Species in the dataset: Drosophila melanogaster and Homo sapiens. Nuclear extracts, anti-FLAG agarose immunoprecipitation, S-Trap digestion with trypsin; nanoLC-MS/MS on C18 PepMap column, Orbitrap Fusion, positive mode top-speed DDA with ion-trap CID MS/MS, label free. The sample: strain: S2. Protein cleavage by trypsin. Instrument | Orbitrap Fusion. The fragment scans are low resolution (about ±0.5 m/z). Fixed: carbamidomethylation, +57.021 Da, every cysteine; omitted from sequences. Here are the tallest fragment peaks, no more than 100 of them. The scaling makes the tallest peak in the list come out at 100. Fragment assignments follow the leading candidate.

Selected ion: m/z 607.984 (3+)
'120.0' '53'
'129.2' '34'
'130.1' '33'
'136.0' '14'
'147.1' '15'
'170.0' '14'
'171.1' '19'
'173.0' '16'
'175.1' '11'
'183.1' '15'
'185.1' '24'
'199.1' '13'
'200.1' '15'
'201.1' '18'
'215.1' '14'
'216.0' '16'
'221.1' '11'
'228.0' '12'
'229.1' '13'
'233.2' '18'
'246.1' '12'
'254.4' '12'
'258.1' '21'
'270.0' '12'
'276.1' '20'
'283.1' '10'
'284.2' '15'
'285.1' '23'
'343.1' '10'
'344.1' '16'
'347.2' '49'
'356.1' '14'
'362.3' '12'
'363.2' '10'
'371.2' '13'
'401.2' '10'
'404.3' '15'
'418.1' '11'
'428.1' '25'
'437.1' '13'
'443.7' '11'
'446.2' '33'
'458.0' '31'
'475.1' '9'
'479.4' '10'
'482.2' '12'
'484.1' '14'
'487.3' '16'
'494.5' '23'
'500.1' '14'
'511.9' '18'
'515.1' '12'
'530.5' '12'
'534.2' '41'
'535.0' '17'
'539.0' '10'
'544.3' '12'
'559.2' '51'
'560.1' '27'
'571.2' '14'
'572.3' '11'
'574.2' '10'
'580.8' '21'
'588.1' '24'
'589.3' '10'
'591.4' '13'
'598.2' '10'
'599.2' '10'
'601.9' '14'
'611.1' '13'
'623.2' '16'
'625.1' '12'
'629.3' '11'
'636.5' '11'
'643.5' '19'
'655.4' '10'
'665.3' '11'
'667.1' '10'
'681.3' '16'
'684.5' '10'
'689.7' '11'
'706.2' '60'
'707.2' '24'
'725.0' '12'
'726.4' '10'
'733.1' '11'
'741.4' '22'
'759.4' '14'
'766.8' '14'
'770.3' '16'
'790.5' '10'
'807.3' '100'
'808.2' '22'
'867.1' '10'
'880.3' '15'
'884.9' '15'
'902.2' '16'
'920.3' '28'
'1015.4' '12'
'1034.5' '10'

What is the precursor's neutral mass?
1820.930 Da. Working: subtract the proton mass 1.00728 from the m/z, then multiply by 3.

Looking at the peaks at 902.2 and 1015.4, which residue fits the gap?
The spacing of 113.2 matches leucine or isoleucine (L/I), whose residue mass is 113.1.

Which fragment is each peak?
- imm F, 120.0
- y1, 147.1
- b2, 173.0
- y2, 276.1
- y3, 347.2
- b4, 418.1
- y4-18, 428.1
- y4, 446.2
- b5-17, 458.0
- b5, 475.1
- y5, 559.2
- b6, 588.1
- y6, 706.2
- y6 isotope, 707.2
- y7, 807.3
- y7 isotope, 808.2
- b9, 902.2
- b10, 1015.4
- y9, 1034.5

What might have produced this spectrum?
DGMNGIVTNLTFLVAEK
Probability correct: 0.99